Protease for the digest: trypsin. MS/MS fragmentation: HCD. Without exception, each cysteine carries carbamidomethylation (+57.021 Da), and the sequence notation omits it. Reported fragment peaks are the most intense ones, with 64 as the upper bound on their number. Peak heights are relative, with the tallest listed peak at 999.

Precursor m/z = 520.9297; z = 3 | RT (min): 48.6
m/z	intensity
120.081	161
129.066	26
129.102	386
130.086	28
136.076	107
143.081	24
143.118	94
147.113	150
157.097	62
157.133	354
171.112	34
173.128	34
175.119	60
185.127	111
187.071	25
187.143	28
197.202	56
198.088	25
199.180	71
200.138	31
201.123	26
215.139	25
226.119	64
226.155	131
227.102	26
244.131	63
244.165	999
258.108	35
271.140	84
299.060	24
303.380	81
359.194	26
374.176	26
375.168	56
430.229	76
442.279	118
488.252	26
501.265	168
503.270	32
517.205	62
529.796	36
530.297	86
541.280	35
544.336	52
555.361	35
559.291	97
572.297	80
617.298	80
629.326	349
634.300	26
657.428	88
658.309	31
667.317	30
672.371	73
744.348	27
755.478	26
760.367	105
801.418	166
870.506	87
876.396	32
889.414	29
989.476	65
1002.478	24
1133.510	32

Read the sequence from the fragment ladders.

With m/z 520.9297 and charge 3+, the precursor has a neutral mass of 1559.767 Da.

Starting from water plus a proton (19.018), the y series reads from the C-terminus:
y1 147.113: +128.095 = K
y2 244.165: +97.052 = P
y3 359.194: +115.029 = D
y4 430.229: +71.035 = A
y5 501.265: +71.036 = A
y6 572.297: +71.032 = A
y7 629.326: +57.029 = G
y8 760.367: +131.041 = M
y9 889.414: +129.047 = E
What is left from the last y ion to MH+: 671.36 = an unresolved gap

b series, N-terminal residue first, counted from a proton (1.007):
b2 185.127: +184.120 = perhaps A + L/I (order unknown)
b(n) 559.291: +374.164 = an unresolved gap
b(n) 672.371: +113.080 = L/I
b(n) 801.418: +129.047 = E
b(n) 989.476: +188.058 = perhaps G + M (order unknown)

Sequence with mass gaps: [184.120 Da][374.164 Da]LEMGAAADPK. I and L are not distinguished.

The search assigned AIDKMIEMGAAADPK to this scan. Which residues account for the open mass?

- AI: calculated 184.121, observed 184.120
- DKM: calculated 374.162, observed 374.164
Calculated mass 1559.769 Da; observed 1559.767 Da.

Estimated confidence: 0.99
Fragment matches: 129.07 = GA internal, 129.10 = y(1)-H2O, 130.09 = y(1)-NH3, 143.08 = AA internal, 147.11 = y(1), 157.13 = a(2), 185.13 = b(2), 187.07 = AD internal, 226.16 = y(2)-H2O, 244.13 = DK internal, 244.17 = y(2), 258.11 = AAD internal, 271.14 = b(5)-H2O 2+, 359.19 = y(3), 374.18 = MIE internal, 375.17 = DKM internal, 430.23 = y(4), 488.25 = IDKM internal, 501.27 = y(5), 541.28 = b(5)-H2O, 559.29 = b(5), 572.30 = y(6), 629.33 = y(7), 672.37 = b(6), 760.37 = y(8), 801.42 = b(7), 889.41 = y(9), 989.48 = b(9), 1002.48 = y(10)